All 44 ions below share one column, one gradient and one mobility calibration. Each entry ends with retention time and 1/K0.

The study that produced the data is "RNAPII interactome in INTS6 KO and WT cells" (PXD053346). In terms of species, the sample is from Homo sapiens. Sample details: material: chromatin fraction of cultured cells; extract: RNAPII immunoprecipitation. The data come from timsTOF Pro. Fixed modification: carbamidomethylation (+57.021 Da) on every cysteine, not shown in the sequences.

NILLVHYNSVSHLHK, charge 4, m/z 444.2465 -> 1/K0 0.710, RT 18.5 min
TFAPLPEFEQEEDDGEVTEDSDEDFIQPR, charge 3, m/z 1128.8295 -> 1/K0 1.052, RT 37.3 min
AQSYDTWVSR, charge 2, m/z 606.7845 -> 1/K0 0.887, RT 19.3 min
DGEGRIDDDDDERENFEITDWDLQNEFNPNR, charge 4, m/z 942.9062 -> 1/K0 0.896, RT 34.6 min
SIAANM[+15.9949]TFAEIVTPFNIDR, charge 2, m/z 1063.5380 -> 1/K0 1.184, RT 41.3 min
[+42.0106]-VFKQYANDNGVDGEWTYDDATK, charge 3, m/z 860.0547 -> 1/K0 0.928, RT 27.3 min
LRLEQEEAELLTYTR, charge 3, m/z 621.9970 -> 1/K0 0.872, RT 31.5 min
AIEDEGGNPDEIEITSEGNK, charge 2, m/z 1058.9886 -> 1/K0 1.111, RT 20.7 min
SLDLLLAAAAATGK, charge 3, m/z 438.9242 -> 1/K0 0.766, RT 39.9 min
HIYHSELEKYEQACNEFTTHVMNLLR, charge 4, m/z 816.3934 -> 1/K0 0.973, RT 37.9 min
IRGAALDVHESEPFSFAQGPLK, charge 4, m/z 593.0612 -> 1/K0 0.894, RT 28.3 min
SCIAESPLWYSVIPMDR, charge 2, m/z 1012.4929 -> 1/K0 1.149, RT 41.8 min
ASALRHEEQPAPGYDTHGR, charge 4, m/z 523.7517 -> 1/K0 0.817, RT 8.4 min
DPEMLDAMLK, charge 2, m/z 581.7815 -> 1/K0 0.868, RT 32.9 min
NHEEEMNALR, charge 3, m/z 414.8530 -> 1/K0 0.722, RT 10.8 min
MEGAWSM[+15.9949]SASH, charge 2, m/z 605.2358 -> 1/K0 0.879, RT 14.1 min
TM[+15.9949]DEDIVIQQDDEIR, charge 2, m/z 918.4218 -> 1/K0 1.055, RT 22.4 min
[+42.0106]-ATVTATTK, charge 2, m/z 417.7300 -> 1/K0 0.745, RT 11.2 min
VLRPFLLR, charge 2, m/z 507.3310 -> 1/K0 0.882, RT 25.5 min
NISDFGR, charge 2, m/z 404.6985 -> 1/K0 0.742, RT 14.8 min
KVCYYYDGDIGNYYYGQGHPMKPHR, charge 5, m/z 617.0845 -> 1/K0 0.868, RT 20.1 min
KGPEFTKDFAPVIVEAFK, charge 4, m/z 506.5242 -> 1/K0 0.811, RT 33.7 min
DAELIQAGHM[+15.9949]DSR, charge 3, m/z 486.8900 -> 1/K0 0.797, RT 12.7 min
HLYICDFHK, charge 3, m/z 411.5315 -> 1/K0 0.740, RT 17.0 min
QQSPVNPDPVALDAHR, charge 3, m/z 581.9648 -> 1/K0 0.896, RT 18.4 min
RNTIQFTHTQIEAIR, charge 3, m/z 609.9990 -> 1/K0 0.864, RT 19.3 min
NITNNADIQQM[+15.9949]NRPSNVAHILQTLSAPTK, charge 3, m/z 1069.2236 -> 1/K0 1.083, RT 29.7 min
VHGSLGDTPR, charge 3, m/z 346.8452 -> 1/K0 0.686, RT 7.6 min
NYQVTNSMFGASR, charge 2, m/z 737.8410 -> 1/K0 0.961, RT 22.3 min
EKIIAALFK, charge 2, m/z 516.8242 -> 1/K0 0.838, RT 26.3 min
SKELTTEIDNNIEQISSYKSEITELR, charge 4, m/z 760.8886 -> 1/K0 0.961, RT 34.3 min
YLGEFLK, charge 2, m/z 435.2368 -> 1/K0 0.783, RT 26.2 min
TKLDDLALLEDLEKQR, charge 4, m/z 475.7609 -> 1/K0 0.750, RT 32.9 min
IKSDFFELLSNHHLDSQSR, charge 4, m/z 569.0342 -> 1/K0 0.861, RT 29.2 min
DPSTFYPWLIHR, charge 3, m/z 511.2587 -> 1/K0 0.787, RT 34.4 min
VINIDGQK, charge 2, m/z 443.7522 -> 1/K0 0.786, RT 13.0 min
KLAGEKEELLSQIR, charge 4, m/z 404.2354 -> 1/K0 0.741, RT 18.8 min
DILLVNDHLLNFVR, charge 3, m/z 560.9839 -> 1/K0 0.815, RT 39.9 min
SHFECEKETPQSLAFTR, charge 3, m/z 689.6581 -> 1/K0 0.910, RT 17.6 min
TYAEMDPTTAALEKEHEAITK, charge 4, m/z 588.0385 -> 1/K0 0.855, RT 22.2 min
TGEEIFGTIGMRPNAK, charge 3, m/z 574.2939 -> 1/K0 0.836, RT 25.3 min
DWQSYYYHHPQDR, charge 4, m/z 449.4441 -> 1/K0 0.760, RT 18.0 min
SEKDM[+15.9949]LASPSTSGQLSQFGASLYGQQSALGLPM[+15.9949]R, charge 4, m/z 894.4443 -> 1/K0 1.023, RT 33.1 min
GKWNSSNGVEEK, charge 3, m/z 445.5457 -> 1/K0 0.707, RT 7.7 min